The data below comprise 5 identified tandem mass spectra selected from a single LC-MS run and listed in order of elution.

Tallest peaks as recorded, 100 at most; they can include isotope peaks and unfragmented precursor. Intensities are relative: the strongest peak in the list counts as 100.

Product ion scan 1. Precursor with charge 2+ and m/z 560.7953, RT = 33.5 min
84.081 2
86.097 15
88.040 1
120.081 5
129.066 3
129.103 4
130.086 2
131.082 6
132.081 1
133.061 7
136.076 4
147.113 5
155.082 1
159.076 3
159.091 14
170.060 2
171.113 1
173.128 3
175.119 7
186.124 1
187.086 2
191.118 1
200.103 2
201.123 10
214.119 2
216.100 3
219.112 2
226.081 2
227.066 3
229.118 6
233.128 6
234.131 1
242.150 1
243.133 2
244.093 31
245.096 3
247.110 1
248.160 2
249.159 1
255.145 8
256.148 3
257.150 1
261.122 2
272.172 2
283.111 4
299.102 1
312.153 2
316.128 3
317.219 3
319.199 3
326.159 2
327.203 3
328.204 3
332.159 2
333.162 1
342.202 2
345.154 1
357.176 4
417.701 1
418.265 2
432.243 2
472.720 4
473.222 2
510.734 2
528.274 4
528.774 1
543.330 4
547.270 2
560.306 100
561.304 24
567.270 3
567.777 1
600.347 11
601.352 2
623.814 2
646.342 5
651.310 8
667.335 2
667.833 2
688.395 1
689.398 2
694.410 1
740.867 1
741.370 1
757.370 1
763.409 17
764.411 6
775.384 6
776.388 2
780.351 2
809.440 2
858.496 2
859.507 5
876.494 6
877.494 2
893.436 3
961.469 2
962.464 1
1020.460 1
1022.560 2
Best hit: DQIYGPASLR at M+1 (very high, 99%)
Annotated peaks: y1 175.12 | y5 543.33 | y6 600.35 | y7 763.41 | y8 876.49 | b2 244.09 | b3 357.18 | b2-H2O 226.08 | b2-NH3 227.07 | a1 88.04 | a2 216.10 | L/I immonium 86.10 | Y immonium 136.08 | b2 isotope 245.10 | y6 isotope 601.35 | y7 isotope 764.41 | y8 isotope 877.49

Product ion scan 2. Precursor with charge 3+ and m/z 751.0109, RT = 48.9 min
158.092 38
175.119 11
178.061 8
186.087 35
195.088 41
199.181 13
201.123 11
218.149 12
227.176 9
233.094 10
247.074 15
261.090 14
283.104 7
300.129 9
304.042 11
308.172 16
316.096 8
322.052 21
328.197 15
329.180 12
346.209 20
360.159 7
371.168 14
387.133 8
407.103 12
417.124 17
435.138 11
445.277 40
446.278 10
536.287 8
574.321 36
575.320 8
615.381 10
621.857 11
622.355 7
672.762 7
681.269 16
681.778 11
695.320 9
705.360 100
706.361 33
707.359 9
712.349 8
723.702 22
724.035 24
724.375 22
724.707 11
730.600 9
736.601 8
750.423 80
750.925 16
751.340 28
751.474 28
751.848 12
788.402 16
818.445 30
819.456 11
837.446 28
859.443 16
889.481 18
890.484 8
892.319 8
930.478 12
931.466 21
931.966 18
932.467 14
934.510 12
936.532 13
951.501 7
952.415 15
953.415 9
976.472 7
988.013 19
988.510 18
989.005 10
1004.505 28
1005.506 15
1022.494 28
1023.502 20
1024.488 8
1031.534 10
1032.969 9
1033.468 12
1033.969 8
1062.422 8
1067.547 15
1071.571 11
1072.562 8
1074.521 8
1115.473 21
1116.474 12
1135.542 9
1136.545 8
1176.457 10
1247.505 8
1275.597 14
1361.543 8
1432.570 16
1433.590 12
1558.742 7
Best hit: NANAVTHEDYMDAIMEVQAK at M+1 (very high, 99%)
Annotated peaks: y2 218.15 | y3 346.21 | y4 445.28 | y5 574.32 | y6 705.36 | y7 818.45 | y8 889.48 | y9 1004.51 | y10 1135.54 | y18^2+ 1032.97 | b2 186.09 | b3 300.13 | b4 371.17 | b9 952.42 | b10 1115.47 | b12 1361.54 | b12^2+ 681.27 | b13 1432.57 | y2-NH3 201.12 | y3-H2O 328.20 | y3-NH3 329.18 | b3-NH3 283.10 | b12-NH3^2+ 672.76 | a2 158.09 | internal ME-CO 233.09 | internal MD 247.07 | internal ME 261.09 | internal MEV 360.16 | y4 isotope 446.28 | y5 isotope 575.32 | y6 isotope 706.36 | y6 2nd isotope 707.36 | y7 isotope 819.46 | y8 isotope 890.48 | b9 isotope 953.42 | y9 isotope 1005.51 | y18^2+ isotope 1033.47 | y18^2+ 2nd isotope 1033.97 | b10 isotope 1116.47 | y10 isotope 1136.55

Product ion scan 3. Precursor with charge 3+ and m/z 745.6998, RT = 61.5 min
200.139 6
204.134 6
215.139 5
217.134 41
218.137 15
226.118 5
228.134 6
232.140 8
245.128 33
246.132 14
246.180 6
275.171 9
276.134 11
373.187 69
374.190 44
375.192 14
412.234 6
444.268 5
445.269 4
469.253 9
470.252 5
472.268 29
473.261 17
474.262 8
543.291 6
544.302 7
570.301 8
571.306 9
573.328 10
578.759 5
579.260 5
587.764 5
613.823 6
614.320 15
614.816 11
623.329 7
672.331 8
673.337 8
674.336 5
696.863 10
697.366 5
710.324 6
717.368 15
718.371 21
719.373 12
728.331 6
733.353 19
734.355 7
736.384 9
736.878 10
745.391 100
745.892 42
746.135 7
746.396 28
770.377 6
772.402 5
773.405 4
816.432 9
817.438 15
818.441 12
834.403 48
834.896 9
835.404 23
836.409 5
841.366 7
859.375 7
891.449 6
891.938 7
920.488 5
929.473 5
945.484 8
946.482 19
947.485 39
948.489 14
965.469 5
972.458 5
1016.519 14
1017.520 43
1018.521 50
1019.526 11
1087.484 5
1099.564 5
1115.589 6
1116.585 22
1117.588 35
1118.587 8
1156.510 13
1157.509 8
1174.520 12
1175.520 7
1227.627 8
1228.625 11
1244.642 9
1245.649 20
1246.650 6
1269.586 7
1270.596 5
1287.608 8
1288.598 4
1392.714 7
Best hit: EASFHGVMLDSLITC(cam)TPEVK at M+1 (very high, 99%)
Annotated peaks: y2 246.18 | y5 573.33 | y6 733.35 | y7 834.40 | y8 947.49 | b7 728.33 | b8 859.38 | b9 972.46 | b10 1087.48 | b11 1174.52 | b11^2+ 587.76 | b12 1287.61 | y8-H2O 929.47 | y16-H2O^2+ 891.45 | y16-NH3^2+ 891.94 | y17-NH3^2+ 965.47 | b7-H2O 710.32 | b8-H2O 841.37 | b11-H2O 1156.51 | b11-H2O^2+ 578.76 | b12-H2O 1269.59 | b11-H2O^2+ isotope 579.26 | y6 isotope 734.36 | y7 isotope 835.40 | y7 2nd isotope 836.41 | y8 isotope 948.49 | b11-H2O isotope 1157.51 | b11 isotope 1175.52 | b12-H2O isotope 1270.60

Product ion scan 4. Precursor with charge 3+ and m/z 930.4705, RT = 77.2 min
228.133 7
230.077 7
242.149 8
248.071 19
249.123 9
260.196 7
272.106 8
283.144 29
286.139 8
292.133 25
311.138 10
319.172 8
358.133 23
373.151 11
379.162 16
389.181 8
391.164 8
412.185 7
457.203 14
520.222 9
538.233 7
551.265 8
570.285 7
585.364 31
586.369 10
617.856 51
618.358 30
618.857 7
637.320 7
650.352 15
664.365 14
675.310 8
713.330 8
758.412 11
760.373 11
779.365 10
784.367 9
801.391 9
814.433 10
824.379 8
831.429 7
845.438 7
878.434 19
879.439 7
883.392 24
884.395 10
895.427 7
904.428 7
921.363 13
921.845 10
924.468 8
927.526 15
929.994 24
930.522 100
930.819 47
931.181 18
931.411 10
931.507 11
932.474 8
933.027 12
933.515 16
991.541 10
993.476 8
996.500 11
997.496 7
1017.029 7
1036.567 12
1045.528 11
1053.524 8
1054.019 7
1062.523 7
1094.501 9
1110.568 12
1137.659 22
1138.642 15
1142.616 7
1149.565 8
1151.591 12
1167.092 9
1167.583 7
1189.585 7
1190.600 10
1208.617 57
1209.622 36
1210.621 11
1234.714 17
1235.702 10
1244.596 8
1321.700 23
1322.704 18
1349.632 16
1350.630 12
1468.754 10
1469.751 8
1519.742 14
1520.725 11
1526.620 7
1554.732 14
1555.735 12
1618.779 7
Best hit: DNQVLLQMEVVGIC(cam)GSDVHYLVSGR at M+1 (high, 90%)
Annotated peaks: y3 319.17 | y7 831.43 | y9 1045.53 | y11 1189.59 | y12 1349.63 | y12^2+ 675.31 | y14 1519.74 | y14^2+ 760.37 | y15 1618.78 | y19^2+ 1053.52 | b2 230.08 | b3 358.13 | b4 457.20 | b5 570.29 | y7-NH3 814.43 | y15-NH3^2+ 801.39 | precursor-NH3^3+ 924.47 | y19^2+ isotope 1054.02 | y12 isotope 1350.63

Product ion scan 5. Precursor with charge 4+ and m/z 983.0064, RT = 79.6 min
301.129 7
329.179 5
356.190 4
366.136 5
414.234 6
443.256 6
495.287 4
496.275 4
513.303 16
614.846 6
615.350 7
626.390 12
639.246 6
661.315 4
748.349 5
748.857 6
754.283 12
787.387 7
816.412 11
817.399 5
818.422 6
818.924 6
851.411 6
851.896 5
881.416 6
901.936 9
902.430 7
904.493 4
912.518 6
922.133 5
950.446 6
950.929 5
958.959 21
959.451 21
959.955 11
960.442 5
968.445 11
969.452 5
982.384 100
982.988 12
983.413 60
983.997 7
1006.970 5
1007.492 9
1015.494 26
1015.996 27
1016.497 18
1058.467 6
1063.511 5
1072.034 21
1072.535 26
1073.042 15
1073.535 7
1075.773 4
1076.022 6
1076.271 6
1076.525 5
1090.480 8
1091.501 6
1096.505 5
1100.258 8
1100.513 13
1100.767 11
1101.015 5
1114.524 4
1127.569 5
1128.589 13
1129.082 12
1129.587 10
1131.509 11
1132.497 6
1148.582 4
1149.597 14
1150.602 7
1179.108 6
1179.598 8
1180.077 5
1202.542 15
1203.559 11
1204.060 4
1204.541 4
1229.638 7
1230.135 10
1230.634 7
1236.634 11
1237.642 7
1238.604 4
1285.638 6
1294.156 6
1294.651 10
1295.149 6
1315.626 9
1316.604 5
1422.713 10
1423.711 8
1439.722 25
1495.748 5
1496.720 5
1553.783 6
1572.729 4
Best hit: ALTQVLSQANTGGVETTLLLNTEGSLLAYSGYGDKDAR at M+2 (high, 95%)
Annotated peaks: y6 661.32 | y8 881.42 | y9 968.45 | y10 1131.51 | y11 1202.54 | y12 1315.63 | y16^2+ 851.41 | y17^2+ 901.94 | y18^2+ 958.96 | y19^2+ 1015.49 | y20^2+ 1072.03 | y21^2+ 1128.59 | y22^2+ 1179.11 | y23^2+ 1229.64 | y24^2+ 1294.16 | b4 414.23 | b5 513.30 | b6 626.39 | b9 912.52 | y9-H2O 950.45 | y20-NH3^2+ 1063.51 | y24-NH3^2+ 1285.64 | b5-H2O 495.29 | b5-NH3 496.28 | b16-NH3 1553.78 | y17^2+ isotope 902.43 | y9 isotope 969.45 | y19^2+ isotope 1016.00 | y19^2+ 2nd isotope 1016.50 | y20^2+ isotope 1072.54 | y20^2+ 2nd isotope 1073.04 | y20^2+ 3rd isotope 1073.54 | y21^2+ isotope 1129.08 | y21^2+ 2nd isotope 1129.59 | y23^2+ isotope 1230.14 | y23^2+ 2nd isotope 1230.63 | y24^2+ isotope 1294.65 | y24^2+ 2nd isotope 1295.15

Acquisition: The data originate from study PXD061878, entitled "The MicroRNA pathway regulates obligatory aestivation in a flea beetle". Taxon: Psylliodes chrysocephalus. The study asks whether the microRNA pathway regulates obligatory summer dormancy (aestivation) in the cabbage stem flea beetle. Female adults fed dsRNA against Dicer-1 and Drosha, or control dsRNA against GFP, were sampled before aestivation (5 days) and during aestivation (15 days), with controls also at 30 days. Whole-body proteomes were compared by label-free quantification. Conditions of this sample: material: whole body, adult females (pool of 4). Protease used: trypsin. The peptide ions were fragmented by HCD; the mass spectrometer was Q Exactive.